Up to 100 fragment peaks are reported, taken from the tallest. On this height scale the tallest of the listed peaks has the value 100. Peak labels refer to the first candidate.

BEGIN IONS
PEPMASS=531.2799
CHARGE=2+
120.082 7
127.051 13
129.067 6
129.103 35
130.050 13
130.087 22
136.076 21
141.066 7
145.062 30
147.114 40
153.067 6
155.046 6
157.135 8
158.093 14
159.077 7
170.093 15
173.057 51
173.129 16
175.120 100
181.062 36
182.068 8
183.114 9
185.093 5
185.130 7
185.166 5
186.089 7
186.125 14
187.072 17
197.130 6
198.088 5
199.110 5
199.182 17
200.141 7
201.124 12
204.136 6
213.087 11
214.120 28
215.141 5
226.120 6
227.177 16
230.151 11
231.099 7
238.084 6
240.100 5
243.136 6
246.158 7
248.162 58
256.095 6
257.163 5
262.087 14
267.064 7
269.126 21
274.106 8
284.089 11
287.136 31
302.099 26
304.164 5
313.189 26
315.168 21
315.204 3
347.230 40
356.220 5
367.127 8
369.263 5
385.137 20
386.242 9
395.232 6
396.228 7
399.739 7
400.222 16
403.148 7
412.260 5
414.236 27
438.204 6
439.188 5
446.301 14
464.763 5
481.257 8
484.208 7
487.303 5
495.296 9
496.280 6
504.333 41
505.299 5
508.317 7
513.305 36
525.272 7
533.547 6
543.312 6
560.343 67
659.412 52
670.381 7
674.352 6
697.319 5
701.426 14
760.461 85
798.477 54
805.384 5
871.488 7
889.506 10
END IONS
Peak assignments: 129.103 y1-H2O | 130.087 y1-NH3 | 145.062 a2 | 147.114 y1 | 155.046 b2-H2O | 173.057 b2 | 230.151 y2-H2O | 248.162 y2 | 274.106 a3 | 284.089 b3-H2O | 302.099 b3 | 313.189 internal-VNV | 315.168 internal-TVN | 347.230 y3 | 385.137 b4-H2O | 403.148 b4 | 412.260 internal-VNVV | 414.236 internal-TVNV | 446.301 y4 | 464.763 y9-H2O^2+ | 484.208 b5-H2O | 543.312 y5-NH3 | 560.343 y5 | 659.412 y6 | 697.319 b7-H2O | 760.461 y7 | 871.488 y8-H2O | 889.506 y8
Peptide call: DGETVNVVTK
Estimated confidence: confident
Chemical formula: C44H76N12O18
Monoisotopic mass: 1060.5401 Da
Error: +4.9 ppm
Matched intensity: 44%
Backbone bonds with an ion: 8 of 9

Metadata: This sample is of Arabidopsis thaliana origin. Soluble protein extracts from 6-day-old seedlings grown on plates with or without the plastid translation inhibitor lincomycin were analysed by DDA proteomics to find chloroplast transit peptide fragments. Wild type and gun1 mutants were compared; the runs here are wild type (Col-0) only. Conditions of this sample: strain: Col-0; genotype: wild type; material: seedlings (cotyledons); treatment: lincomycin; time: 6 days after sowing; extract: soluble protein fraction. Peptides were generated by digestion with trypsin. Data were collected on Q Exactive.